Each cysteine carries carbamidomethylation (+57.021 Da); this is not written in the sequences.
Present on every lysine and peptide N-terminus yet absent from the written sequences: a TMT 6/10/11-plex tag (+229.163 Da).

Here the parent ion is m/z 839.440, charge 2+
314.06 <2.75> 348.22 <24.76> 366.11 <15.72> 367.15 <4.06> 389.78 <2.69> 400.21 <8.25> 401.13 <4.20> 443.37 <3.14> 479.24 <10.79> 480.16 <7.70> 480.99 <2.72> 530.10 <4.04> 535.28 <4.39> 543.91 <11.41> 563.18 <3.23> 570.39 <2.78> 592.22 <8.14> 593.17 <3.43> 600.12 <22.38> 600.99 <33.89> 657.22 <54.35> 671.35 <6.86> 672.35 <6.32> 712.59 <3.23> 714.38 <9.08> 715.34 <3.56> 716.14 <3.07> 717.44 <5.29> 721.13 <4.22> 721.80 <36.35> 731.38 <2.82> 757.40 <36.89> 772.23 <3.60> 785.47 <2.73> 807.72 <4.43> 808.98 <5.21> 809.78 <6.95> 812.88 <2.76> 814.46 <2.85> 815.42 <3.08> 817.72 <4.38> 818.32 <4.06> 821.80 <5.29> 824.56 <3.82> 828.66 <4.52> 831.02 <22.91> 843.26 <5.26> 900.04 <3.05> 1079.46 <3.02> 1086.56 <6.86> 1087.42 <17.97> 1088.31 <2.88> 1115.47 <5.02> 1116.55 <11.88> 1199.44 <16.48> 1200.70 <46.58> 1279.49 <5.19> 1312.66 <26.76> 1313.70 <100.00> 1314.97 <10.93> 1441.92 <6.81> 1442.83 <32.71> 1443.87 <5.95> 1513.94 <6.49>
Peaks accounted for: 366.11 is y(3), 367.15 is y(3) isotope, 400.21 is b(2), 443.37 is a(3), 479.24 is y(4), 592.22 is y(5), 593.17 is y(5) isotope, 600.12 is b(4), 714.38 is b(5), 715.34 is b(5) isotope, 814.46 is a(6), 818.32 is y(7)-H2O, 1086.56 is b(8), 1199.44 is b(9), 1312.66 is b(10)
Possible peptides:
1. AVAENQPFLIEAM[Oxidation]	very high, 99%
Calculated monoisotopic mass: 1676.8646 Da | Explained intensity: 20% | Backbone bonds with an ion: 6 of 12 | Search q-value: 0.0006 | Protein: 2-oxoisovalerate dehydrogenase subunit alpha, mitochondrial (Bckdha, P50136) | Position in protein: 314-326 | Organism: Mus musculus | Specificity: one end was not made by the enzyme

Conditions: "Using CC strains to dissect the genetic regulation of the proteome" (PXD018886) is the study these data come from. Source organism: Mus musculus. Conditions of this sample: material: liver; strain: Collaborative Cross inbred strains (mixed); mixed: 10 Collaborative Cross mice of both sexes plus pooled reference channel. Digestion protease: trypsin. The spectra come from Orbitrap Fusion Lumos, and fragmentation was by CID. Fragments were measured at unit resolution, so match them within 0.5 m/z.